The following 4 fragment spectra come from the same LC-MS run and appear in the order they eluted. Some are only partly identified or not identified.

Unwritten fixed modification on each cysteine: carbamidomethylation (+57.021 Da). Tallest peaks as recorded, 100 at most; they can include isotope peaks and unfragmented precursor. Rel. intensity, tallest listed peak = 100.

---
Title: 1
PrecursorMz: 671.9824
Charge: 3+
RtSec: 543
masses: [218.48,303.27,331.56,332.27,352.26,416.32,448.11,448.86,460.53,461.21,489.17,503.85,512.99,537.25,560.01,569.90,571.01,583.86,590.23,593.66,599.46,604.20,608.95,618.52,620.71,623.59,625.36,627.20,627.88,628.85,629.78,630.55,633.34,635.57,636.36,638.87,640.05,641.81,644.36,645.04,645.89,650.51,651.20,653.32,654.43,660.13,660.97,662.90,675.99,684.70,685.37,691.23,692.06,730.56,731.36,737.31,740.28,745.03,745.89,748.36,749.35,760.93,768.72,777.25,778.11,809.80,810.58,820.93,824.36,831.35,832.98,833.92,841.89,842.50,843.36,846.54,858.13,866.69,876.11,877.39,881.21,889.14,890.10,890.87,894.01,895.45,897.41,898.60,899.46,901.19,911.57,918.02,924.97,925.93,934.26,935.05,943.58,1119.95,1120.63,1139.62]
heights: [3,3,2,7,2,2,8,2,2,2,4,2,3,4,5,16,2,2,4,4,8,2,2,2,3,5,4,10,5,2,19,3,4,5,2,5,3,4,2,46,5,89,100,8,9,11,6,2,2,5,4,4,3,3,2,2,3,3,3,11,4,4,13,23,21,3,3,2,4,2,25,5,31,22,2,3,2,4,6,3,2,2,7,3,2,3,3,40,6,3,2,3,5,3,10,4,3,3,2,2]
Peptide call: no confident match

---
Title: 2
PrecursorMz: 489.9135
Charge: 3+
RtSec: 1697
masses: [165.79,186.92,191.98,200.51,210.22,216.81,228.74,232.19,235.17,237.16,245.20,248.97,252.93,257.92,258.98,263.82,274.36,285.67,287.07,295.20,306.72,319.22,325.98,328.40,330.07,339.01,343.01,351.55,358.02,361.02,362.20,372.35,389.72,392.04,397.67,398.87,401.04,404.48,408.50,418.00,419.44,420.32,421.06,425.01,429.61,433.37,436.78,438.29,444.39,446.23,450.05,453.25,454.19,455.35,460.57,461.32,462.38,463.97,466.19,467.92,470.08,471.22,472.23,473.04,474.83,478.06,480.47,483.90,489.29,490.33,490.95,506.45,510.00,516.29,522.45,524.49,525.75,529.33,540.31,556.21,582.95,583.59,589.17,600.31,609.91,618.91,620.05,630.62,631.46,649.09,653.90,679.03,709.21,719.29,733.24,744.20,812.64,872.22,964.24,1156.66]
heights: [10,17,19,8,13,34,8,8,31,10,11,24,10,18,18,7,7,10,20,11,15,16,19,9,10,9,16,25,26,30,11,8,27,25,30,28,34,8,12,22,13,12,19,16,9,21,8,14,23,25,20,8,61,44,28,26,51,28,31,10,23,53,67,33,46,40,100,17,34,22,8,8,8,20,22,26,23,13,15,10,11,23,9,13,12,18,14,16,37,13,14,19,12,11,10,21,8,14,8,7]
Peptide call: no reliable match

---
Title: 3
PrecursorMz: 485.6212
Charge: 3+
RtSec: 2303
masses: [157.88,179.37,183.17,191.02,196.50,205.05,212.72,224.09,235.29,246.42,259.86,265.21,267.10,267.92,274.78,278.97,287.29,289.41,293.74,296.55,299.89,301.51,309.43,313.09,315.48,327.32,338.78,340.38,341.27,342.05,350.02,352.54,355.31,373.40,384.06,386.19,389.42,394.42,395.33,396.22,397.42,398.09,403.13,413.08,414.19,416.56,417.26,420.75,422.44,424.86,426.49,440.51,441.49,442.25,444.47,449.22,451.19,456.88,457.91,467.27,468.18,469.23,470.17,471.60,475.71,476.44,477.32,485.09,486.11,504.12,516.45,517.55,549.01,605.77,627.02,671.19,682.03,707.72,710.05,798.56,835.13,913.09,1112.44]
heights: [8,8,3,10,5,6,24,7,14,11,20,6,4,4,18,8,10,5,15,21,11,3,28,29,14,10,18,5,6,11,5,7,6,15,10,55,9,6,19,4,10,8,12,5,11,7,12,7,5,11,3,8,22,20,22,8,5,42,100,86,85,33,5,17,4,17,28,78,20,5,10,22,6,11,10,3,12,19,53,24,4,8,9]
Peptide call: unknown

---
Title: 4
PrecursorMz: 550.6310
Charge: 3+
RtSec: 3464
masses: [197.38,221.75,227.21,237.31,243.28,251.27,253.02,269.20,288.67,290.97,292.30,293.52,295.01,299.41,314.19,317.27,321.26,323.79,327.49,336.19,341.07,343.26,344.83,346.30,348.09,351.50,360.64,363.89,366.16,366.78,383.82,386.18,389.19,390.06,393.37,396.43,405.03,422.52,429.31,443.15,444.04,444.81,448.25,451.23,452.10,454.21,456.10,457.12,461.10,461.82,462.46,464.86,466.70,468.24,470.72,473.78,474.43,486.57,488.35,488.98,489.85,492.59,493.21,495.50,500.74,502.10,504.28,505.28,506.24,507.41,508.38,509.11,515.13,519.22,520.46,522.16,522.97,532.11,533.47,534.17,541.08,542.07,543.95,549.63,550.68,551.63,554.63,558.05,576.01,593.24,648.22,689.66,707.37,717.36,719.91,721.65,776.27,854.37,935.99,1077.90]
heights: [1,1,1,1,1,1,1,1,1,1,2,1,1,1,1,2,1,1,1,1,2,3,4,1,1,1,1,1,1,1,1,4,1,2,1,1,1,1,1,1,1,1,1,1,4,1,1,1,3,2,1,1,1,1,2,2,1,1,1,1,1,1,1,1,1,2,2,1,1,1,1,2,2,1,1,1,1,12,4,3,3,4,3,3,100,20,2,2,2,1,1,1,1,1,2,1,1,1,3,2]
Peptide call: unassigned

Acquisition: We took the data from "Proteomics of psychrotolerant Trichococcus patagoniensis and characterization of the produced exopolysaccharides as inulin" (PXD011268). Sample source (organism): Trichococcus patagoniensis. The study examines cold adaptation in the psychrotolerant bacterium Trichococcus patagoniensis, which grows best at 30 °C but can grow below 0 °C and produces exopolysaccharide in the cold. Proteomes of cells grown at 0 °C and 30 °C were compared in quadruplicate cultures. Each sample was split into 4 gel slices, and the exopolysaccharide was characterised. The sample: strain: DSM 18806T; material: cells; treatment: growth at 0 °C; extract: French press lysate, in-gel tryptic digest; fraction: gel slice b. Protein cleavage by trypsin. Which instrument and fragmentation? LTQ Orbitrap and CID. Expect fragment mass errors of up to 0.5 m/z.